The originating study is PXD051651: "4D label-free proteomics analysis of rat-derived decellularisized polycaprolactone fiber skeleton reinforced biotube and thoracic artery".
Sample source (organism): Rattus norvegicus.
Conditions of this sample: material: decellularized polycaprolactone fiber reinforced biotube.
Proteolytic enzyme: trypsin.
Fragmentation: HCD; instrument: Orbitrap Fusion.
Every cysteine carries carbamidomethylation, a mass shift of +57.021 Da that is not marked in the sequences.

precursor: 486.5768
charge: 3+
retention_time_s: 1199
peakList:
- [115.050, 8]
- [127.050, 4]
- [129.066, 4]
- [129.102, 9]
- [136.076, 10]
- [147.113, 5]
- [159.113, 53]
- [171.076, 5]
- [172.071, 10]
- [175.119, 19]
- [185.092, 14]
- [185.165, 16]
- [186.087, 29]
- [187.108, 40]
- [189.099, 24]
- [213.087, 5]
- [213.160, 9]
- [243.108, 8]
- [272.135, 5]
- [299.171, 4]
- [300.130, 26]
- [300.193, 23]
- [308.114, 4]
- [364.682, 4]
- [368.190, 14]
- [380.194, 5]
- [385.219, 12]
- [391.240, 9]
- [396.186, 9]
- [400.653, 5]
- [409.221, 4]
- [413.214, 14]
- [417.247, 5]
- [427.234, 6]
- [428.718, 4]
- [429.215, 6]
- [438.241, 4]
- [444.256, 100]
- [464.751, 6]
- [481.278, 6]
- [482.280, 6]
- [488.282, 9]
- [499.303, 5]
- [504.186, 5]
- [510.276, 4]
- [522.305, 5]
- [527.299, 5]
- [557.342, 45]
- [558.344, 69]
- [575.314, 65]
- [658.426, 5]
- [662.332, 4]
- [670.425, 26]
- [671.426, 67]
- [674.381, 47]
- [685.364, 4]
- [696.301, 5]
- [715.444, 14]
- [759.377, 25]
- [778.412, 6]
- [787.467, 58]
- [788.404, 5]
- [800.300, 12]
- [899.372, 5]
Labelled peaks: 175.119 y1; 308.114 b5++; 400.653 b7++; 658.426 y6; 715.444 y7; 800.300 b7; 899.372 b8
Rank 1: SHM(ox)DQQGVISAIR
Est. probability: 35%